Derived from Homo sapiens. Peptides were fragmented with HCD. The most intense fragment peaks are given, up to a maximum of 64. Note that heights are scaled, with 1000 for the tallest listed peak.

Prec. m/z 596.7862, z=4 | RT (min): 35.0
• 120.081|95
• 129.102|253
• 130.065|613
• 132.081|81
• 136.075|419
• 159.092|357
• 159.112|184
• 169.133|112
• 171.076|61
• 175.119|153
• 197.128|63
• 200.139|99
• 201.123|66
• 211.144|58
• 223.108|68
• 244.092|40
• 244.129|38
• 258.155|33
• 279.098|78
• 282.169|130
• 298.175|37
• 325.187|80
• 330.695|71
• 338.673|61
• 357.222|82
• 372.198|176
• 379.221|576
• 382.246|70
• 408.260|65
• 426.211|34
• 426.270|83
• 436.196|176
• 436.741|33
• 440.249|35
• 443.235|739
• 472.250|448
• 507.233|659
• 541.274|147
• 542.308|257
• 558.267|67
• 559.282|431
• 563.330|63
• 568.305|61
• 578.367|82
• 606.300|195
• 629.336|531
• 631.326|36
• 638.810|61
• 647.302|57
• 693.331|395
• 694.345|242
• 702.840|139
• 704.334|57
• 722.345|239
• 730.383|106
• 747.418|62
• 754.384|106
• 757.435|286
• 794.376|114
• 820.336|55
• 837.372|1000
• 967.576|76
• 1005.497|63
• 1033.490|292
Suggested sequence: RTVDSYDPVKDQWTSVANM(+15.99)R
Confidence in the match: near certain, 99%
Also possible: none
Formula: C101H158N30O35S
Calculated mass: 2383.1227 Da
Precursor mass error: -2.9 ppm
Explained intensity: 66%
Bonds covered: 15 of 19
Protein match: Kelch-like protein 2 (KLHL2, O95198)
Protein's organism: Homo sapiens
Explained peaks:
136.075	imm. Y
159.092	imm. W
169.133	int PV-CO
175.119	y1
197.128	int PV
201.123	int TV
244.092	int DQ
244.129	int KD
258.155	b2
279.098	int YD
357.222	b3
372.198	y3-CH4SO
426.211	b11^3+
436.196	y3
440.249	int DPVK
443.235	y4-CH4SO
472.250	b4
507.233	y4
541.274	b5-H2O
558.267	int KDQW
559.282	b5
568.305	int PVKDQ
606.300	y5
629.336	y6-CH4SO
638.810	b11^2+
693.331	y6
702.840	b12^2+
704.334	b6-H2O
722.345	b6
730.383	y7-CH4SO
754.384	int PVKDQW
794.376	y7
837.372	b7
1005.497	a9
1033.490	b9